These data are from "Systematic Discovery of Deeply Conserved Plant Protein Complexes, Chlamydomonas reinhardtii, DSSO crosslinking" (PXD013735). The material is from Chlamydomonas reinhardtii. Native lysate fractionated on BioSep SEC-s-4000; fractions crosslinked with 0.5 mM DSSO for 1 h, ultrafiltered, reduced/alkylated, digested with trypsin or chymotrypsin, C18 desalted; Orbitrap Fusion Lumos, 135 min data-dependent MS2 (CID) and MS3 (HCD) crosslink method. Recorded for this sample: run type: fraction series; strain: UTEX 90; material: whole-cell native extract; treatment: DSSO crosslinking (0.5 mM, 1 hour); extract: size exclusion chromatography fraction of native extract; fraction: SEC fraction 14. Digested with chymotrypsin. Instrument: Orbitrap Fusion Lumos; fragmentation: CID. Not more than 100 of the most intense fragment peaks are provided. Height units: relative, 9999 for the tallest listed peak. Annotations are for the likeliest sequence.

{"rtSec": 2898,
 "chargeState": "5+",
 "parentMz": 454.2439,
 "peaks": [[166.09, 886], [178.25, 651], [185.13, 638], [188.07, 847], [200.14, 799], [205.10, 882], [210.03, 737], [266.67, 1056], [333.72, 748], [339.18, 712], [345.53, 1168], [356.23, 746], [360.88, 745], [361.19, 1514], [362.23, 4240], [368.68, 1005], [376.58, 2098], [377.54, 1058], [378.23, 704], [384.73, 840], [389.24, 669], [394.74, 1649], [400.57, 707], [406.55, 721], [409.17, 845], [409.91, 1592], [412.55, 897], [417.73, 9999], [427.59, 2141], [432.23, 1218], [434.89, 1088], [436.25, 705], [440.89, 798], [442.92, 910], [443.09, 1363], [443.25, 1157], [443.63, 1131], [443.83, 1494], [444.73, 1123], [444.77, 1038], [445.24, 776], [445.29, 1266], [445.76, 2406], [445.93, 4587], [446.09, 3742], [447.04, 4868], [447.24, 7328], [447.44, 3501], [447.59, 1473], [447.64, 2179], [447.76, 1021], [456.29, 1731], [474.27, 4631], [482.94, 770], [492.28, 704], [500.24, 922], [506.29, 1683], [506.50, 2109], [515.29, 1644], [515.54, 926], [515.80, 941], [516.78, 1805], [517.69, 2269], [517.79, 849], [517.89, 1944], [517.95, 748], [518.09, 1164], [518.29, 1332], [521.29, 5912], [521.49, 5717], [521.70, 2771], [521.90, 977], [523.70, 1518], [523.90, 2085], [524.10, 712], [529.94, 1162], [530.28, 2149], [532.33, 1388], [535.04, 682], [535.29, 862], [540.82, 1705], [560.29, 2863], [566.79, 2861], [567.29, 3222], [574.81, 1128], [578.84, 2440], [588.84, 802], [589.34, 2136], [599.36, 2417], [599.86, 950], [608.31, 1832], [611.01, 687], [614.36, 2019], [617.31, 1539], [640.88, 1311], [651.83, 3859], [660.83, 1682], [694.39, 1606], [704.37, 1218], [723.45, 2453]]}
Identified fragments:
mz,ion
205.10,y1+ +W
394.74,y6++
516.78,y8++ +ED
560.29,y9++ +S
617.31,y10++ +N
660.83,y11++ +S
440.89,y11+++
361.19,b6++
417.73,b7++ +I
474.27,b8++ +I
517.79,b9++ +S
345.53,b9+++
574.81,b10++ +N
412.55,b11+++ +S
443.25,y7-H2O++
608.31,y10-H2O++
651.83,y11-H2O++
456.29,int SIRV
Top hit: HARQDLIISNSEDKSIRVW, probability 90%
Formula: C98H159N31O31
Calculated mass: 2266.1818 Da
Mass error: +0.6 ppm
Matched intensity: 23%
Backbone bonds with an ion: 8 of 18
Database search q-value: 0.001
Protein: Coatomer subunit alpha (CHLRE_13g565850v5, A0A2K3CZA0)
Position in protein: 258-276
Taxon: Chlamydomonas reinhardtii
Neutral mass: 2266.183 Da